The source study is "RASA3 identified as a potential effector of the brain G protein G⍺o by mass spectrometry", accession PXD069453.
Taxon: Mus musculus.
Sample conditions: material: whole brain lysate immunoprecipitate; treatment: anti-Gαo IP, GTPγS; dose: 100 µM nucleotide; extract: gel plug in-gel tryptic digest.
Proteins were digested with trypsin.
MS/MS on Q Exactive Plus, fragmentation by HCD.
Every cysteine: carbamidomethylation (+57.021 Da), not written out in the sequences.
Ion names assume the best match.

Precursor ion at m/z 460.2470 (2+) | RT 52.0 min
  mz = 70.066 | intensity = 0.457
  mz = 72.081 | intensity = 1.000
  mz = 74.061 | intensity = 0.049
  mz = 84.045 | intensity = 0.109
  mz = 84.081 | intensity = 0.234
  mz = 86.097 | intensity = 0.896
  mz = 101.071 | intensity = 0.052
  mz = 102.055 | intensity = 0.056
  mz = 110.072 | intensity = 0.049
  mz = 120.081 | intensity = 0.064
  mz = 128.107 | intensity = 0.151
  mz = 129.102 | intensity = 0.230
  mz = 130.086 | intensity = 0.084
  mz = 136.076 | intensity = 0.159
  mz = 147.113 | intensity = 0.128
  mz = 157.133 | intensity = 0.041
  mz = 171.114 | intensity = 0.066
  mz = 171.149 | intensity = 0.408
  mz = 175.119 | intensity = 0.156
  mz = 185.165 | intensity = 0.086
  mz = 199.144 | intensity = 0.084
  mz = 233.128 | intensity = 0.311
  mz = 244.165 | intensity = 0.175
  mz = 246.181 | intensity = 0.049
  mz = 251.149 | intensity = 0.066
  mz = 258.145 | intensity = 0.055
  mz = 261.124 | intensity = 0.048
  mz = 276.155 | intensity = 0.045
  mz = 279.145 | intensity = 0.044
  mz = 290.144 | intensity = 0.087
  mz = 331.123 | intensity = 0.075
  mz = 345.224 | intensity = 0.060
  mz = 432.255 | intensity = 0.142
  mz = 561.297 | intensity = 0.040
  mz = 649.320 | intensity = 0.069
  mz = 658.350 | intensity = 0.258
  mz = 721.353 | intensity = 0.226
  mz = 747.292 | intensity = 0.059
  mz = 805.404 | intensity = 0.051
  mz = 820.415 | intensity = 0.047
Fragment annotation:
| m/z | ion |
|---|---|
| 147.11 | y1 |
| 244.17 | y2 |
| 721.35 | y6 |
| 820.42 | y7 |
| 199.14 | b2 |
| 129.10 | y1-H2O |
| 130.09 | y1-NH3 |
| 171.15 | a2 |
| 331.12 | int SQD |
| 70.07 | immonium P |
| 72.08 | immonium V |
| 84.05 | immonium Q-NH3 |
| 84.08 | immonium K-NH3 |
| 101.07 | immonium Q |
| 120.08 | immonium F |
Interpretation: VVSQDFPK
Estimated probability: 0.98
Mods: none
Error: -1.8 ppm
Bond coverage: 4 of 7
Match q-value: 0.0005
From protein: Glutamate receptor 1 (Gria1, P23818)
Stretches of unproven order: S3-F6